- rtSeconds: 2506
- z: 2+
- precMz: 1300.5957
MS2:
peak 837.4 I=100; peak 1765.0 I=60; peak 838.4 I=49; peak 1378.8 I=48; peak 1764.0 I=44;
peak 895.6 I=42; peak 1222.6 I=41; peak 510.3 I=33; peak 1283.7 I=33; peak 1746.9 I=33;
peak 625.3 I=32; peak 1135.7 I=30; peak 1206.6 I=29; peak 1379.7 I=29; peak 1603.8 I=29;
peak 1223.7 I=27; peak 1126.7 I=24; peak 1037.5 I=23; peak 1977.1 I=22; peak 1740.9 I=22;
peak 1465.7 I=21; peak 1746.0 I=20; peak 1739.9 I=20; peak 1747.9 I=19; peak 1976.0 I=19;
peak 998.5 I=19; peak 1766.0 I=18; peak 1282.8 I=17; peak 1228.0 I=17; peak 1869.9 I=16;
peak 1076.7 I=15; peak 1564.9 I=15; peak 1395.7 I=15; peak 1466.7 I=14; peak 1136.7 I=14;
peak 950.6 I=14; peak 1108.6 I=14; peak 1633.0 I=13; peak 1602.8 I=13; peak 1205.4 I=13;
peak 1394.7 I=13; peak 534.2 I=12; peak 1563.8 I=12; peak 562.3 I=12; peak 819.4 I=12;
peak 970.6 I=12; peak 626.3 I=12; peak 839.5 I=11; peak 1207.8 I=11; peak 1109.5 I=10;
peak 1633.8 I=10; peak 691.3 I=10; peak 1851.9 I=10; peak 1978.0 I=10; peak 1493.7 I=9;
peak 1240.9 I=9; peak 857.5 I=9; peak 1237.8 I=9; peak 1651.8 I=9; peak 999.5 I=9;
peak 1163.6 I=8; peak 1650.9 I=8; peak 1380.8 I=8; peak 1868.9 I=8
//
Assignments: 837.4 (y7) | 1765.0 (b17 iso1) | 838.4 (y7 iso1) | 1378.8 (b13) | 1764.0 (b17) | 1222.6 (y11) | 510.3 (y4) | 1746.9 (b17-NH3) | 625.3 (y5) | 1135.7 (b10) | 1206.6 (b11) | 1379.7 (b13 iso1) | 1223.7 (y11 iso1) | 1037.5 (y9) | 1977.1 (b19 iso1) | 1740.9 (y16 iso1) | 1465.7 (y14) | 1746.0 (b17-H2O) | 1739.9 (y16) | 1747.9 (b17-NH3 iso1) | 1976.0 (b19) | 998.5 (b9) | 1076.7 (y20^2+) | 1466.7 (y14 iso1) | 1136.7 (b10 iso1) | 950.6 (y8) | 1108.6 (y10) | 1602.8 (y15) | 1394.7 (y13) | 1563.8 (b15) | 562.3 (b5) | 819.4 (y7-H2O) | 970.6 (a9) | 626.3 (y5 iso1) | 1207.8 (b11 iso1) | 1109.5 (y10 iso1) | 1851.9 (y17-NH3) | 1651.8 (b16 iso1) | 999.5 (b9 iso1) | 1650.9 (b16) | 1868.9 (y17)
ID: LGYDIAVEHHAGDNASLPDDAYEK (high)
Monoisotopic mass: 2599.1827 Da
Precursor mass error: -2.2 ppm
Matched intensity: 73%
Bond coverage: 14 of 23
Neutral mass: 2599.177 Da
Residues whose order the peaks leave open: L1-D4, A6-V7, G12-D13, P18-D19, A21-K24

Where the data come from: Organism: Cutibacterium granulosum DSM 20700. The digest was prepared with trypsin. Fragmentation by CID; spectra measured on Orbitrap Fusion Lumos. MS2 resolution: low (0.5 m/z tolerance).